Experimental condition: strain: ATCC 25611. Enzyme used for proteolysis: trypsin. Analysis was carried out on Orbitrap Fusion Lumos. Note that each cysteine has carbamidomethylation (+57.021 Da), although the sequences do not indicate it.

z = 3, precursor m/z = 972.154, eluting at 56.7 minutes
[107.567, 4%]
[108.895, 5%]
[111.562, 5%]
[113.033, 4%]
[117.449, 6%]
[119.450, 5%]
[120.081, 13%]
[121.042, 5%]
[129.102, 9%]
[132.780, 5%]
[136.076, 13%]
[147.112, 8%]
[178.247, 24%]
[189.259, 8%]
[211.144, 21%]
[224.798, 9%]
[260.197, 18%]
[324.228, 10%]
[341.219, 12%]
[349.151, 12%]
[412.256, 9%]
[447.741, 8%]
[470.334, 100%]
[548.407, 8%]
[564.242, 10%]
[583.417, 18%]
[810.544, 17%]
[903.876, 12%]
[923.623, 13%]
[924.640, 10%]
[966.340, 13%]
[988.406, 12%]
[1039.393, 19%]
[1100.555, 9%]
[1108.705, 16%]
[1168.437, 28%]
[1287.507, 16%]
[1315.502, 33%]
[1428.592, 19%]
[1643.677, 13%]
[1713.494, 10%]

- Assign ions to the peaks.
  470.334 y4, 1315.502 b11, 1168.437 b10, 211.144 int IP, 1039.393 b9, 1428.592 b12, 583.417 y5, 260.197 y2, 810.544 y7, 1287.507 a11, 1108.705 y10, 1643.677 b14, 120.081 F immonium, 136.076 Y immonium, 923.623 y8, 349.151 int YNA, 341.219 int INI, 903.876 b15 2+, 324.228 int IIP, 412.256 int AINI, 129.102 y1-H2O, 147.112 y1

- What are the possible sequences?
  TTDDGRYDDEFLTNYNAINIIPLLK [high]